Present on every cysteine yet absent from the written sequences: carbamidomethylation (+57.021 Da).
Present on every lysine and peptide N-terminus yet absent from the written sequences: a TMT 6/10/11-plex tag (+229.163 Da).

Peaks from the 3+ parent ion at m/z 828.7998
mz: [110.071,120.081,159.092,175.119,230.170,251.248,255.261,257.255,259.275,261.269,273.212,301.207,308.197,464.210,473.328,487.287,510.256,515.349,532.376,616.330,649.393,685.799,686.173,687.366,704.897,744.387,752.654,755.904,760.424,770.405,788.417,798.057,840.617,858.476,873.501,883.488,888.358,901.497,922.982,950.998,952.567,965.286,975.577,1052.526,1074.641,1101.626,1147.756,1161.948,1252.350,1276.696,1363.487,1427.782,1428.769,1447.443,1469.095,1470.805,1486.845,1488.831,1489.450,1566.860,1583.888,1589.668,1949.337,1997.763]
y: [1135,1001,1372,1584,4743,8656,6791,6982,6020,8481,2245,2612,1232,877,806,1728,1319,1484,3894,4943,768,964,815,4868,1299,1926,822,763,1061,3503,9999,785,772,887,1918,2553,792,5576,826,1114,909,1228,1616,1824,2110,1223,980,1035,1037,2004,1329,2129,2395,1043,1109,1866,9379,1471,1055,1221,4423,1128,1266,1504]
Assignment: AWEATLPPLSDVSQLDKR [99%]
PTMs: only the fixed ones; Molecular formula: C106[13C]8H184N26[15N]2O33; Theoretical neutral mass: 2483.3790 Da; Precursor error: -0.6 ppm; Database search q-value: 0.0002; Taxon: Mytilus galloprovincialis; Residues whose order the peaks leave open: P8-L9, S10-D11, S13-D16
Peaks accounted for: 788.417 (b5); 1486.845 (y11); 901.497 (b6); 616.330 (b3); 687.366 (b4); 230.170 (tag ion); 1583.888 (y12); 532.376 (y2); 770.405 (b5-H2O); 301.207 (b1); 883.488 (b6-H2O); 273.212 (a1); 1074.641 (y7); 1276.696 (y9); 873.501 (a6); 487.287 (b2); 975.577 (y6); 175.119 (y1); 515.349 (y2-NH3); 159.092 (imm. W); 510.256 (int. PPLSD); 308.197 (int. LPP); 1566.860 (y12-NH3)

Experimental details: The sample under study is from Mytilus galloprovincialis. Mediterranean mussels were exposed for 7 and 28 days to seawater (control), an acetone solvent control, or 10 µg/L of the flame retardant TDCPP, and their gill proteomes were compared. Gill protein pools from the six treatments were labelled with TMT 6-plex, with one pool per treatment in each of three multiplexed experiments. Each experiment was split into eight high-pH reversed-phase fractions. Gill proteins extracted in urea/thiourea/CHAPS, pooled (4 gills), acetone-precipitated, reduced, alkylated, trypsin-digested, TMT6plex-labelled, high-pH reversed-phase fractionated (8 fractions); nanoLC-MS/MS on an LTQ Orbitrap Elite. Conditions of this sample: run type: fraction series; material: gills; mixed conditions: control, solvent control (acetone) and TDCPP 10 µg/L at 7 and 28 days; extract: high pH reversed-phase peptide fraction; fraction: fraction 6. Protease: trypsin. Spectra were acquired on LTQ Orbitrap Elite.